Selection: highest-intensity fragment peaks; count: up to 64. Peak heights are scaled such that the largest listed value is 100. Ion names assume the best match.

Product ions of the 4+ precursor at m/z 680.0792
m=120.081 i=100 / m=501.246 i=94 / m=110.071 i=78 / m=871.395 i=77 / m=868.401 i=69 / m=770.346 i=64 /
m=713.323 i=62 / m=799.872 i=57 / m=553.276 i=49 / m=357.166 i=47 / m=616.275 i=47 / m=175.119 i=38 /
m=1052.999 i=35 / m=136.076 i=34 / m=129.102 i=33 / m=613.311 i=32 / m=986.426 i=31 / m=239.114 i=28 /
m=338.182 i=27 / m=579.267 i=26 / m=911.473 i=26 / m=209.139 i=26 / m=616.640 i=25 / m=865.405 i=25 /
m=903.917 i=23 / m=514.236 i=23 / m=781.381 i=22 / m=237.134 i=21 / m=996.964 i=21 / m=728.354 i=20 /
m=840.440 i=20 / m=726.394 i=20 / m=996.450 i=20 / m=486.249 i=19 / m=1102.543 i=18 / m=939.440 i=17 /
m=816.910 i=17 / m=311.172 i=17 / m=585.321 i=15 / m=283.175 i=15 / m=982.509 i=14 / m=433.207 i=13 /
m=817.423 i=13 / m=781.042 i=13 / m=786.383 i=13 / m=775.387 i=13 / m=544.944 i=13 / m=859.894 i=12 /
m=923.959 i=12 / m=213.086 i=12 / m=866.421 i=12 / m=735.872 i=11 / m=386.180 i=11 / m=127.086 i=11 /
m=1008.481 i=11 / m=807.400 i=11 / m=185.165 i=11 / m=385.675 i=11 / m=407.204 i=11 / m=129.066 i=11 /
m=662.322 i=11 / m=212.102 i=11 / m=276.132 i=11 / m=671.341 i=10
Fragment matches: 120.081 Imm-F | 501.246 y3 | 110.071 Imm-H | 871.395 y7 | 868.401 y14^2 | 770.346 y6 | 713.323 y5 | 799.872 y13^2 | 357.166 y5^2 | 616.275 y4 | 175.119 y1 | 1052.999 y18^2 | 136.076 Imm-Y | 613.311 b6 | 986.426 y8 | 239.114 int. TH | 338.182 y2 | 579.267 y14^3 | 911.473 b9 | 209.139 int. HV-28 | 903.917 y15^2 | 514.236 b5 | 781.381 y20^3+i | 237.134 int. HV | 840.440 b8 | 726.394 b7 | 996.450 y17^2 | 486.249 a5 | 1102.543 y19^2 | 939.440 y16^2 | 816.910 b15^2 | 982.509 b10 | 781.042 y20^3 | 544.944 b15^3 | 859.894 y14-17^2 | 923.959 b17^2 | 213.086 int. PD | 386.180 int. FTH | 385.675 y6^2 | 129.066 b2 | 662.322 y23^4 | 276.132 b3
Suggested sequence: AGFTHVLNAAHGRWNVDTGPDYYR
Confidence: very high
Calculated mass: 2716.2895 Da | Backbone bonds with an ion: 20 of 23

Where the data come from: The spectra were recorded with HCD fragmentation. The peptides are synthetic standards.